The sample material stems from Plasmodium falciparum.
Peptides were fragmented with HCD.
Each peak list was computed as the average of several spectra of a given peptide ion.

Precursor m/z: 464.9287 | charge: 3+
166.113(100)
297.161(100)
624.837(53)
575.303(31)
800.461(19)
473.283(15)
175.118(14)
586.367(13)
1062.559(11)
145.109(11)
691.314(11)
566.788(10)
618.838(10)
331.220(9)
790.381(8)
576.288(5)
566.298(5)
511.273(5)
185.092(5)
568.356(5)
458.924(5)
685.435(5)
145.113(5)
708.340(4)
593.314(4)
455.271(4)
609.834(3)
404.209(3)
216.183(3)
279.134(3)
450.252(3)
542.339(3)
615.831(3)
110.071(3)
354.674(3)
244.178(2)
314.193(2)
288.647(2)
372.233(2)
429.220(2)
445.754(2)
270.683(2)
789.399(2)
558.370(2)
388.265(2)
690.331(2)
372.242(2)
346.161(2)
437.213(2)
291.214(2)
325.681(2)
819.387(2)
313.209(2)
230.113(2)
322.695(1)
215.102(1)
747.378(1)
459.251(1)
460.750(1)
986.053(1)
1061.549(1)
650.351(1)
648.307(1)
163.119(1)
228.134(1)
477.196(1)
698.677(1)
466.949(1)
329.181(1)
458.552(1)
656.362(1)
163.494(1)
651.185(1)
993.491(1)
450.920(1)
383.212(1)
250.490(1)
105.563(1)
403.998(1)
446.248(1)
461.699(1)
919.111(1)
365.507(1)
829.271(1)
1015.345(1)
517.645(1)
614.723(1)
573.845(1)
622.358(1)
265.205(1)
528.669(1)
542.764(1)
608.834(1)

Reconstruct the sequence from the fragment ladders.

Precursor m/z 464.9287 at 3+ works out to 1391.764 Da neutral mass.

y ladder, read from the C-terminal end, beginning with water plus a proton (19.018):
y1 175.118: +156.100 = R
y2 331.220: +156.102 = R
y3 446.248: +115.028 = D
y4 593.314: +147.066 = F
y5 708.340: +115.026 = D
Between the last y ion and the whole peptide (MH+): 684.43 = a gap, not read here

b ladder, starting at 1.007 for a proton, read from the N-terminus:
b1 244.178: +243.171 = V with the terminal +144.10
b2 372.233: +128.055 = Q
b3 473.283: +101.050 = T
b4 586.367: +113.084 = L/I
b5 685.435: +99.068 = V
b6 800.461: +115.026 = D
b8 1062.559: +262.098 = a gap consistent with D + F, or M + M
Remainder from the last b ion to MH+ minus water: 312.20 = tentatively R + R

The peptide matched here is (+144.10)-VQTIVDFDRR; its mass is calculated as 1391.764 Da. Note that the steps do not separate L from I.

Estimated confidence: 0.99
Ions assigned: 145.109 cleaved tag; 166.113 y_2++; 175.118 y_1; 215.102 int VD; 216.183 a_1; 230.113 int QT; 244.178 b_1; 288.647 y_4-NH3++; 297.161 y_4++; 313.209 y_2-H2O; 314.193 y_2-NH3; 331.220 y_2; 346.161 y_5-NH3++; 354.674 y_5++; 372.233 b_2; 404.209 y_6++; 429.220 y_3-NH3; 446.248 y_3; 455.271 b_3-H2O; 458.924 prec-H2O+++; 459.251 prec-NH3+++; 460.750 y_7++; 473.283 b_3; 477.196 int VDFD; 511.273 y_8++; 558.370 a_4; 566.298 y_9-H2O++; 566.788 y_9-NH3++; 568.356 b_4-H2O; 575.303 y_9++; 576.288 y_4-NH3; 586.367 b_4; 593.314 y_4; 609.834 b_9++; 685.435 b_5; 690.331 y_5-H2O; 691.314 y_5-NH3; 708.340 y_5; 789.399 y_6-H2O; 790.381 y_6-NH3; 800.461 b_6; 1062.559 b_8